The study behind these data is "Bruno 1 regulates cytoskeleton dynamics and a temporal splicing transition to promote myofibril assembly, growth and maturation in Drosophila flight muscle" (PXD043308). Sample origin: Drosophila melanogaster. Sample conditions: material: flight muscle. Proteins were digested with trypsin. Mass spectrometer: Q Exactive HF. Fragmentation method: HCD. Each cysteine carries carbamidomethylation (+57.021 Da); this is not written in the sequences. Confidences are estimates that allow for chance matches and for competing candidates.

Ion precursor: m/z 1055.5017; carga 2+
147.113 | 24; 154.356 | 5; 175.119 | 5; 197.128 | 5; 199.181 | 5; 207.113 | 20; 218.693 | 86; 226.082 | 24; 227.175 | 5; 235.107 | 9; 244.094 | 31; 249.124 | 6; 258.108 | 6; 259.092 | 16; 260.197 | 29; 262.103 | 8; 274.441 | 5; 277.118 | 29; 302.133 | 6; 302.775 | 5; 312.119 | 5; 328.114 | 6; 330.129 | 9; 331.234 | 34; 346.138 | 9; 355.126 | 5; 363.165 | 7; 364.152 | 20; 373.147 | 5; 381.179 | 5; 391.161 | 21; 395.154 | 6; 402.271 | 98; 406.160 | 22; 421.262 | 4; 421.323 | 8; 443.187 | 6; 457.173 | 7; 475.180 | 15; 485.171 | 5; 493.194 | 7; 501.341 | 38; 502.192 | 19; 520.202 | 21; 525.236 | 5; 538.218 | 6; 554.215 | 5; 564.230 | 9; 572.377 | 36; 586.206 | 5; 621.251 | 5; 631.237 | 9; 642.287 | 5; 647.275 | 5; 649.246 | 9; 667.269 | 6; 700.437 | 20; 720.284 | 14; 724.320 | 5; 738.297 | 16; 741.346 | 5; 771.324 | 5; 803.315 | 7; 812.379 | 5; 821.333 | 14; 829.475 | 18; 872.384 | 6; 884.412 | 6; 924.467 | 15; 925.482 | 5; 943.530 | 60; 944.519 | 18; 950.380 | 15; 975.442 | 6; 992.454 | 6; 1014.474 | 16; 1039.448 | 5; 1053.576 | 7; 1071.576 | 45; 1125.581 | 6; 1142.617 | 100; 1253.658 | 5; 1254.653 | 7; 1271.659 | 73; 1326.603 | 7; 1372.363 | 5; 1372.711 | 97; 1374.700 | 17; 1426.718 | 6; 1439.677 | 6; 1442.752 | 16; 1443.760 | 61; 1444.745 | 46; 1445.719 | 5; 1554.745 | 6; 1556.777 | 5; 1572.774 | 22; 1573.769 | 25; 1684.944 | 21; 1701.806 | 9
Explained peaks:
* 147.113 = y1+
* 207.113 = internal SF-CO
* 235.107 = internal SF
* 244.094 = b3-H2O+
* 249.124 = internal FE-CO
* 258.108 = internal EQ
* 259.092 = internal EE
* 260.197 = y2+
* 262.103 = b3+
* 277.118 = internal FE
* 302.133 = internal EAT
* 312.119 = internal EEA-H2O
* 330.129 = internal EEA
* 331.234 = y3+
* 346.138 = internal SFE-H2O
* 364.152 = internal SFE
* 391.161 = b4-H2O+
* 402.271 = y4+
* 406.160 = internal FEE
* 443.187 = internal EAQN
* 493.194 = internal SFEE
* 501.341 = y5+
* 520.202 = b5-H2O+
* 538.218 = b5+
* 572.377 = y6+
* 649.246 = b6-H2O+
* 667.269 = b6+
* 700.437 = y7+
* 720.284 = b7-H2O+
* 738.297 = b7+
* 821.333 = b8-H2O+
* 829.475 = y8+
* 943.530 = y9+
* 950.380 = b9-H2O+
* 1053.576 = y10-H2O+
* 1071.576 = y10+
* 1125.581 = y11-NH3+
* 1142.617 = y11+
* 1253.658 = y12-H2O+
* 1254.653 = y12-NH3+
* 1271.659 = y12+
* 1372.711 = y13+
* 1426.718 = y14-NH3+
* 1443.760 = y14+
* 1572.774 = y15+
* 1573.769 = y15+ isotope
* 1701.806 = y16+
Best match: SSSFEEATEAQNEQAVAALK
Confidence: 99%
Molecular formula: C88H140N24O36
Calculated mass: 2108.9862 Da
Error: +1.3 ppm
Source protein: Limpet, isoform K (Lmpt, Q7KUQ6)
Residues: 645-664
Protein's organism: Drosophila melanogaster
Precursor neutral mass: 2108.989 Da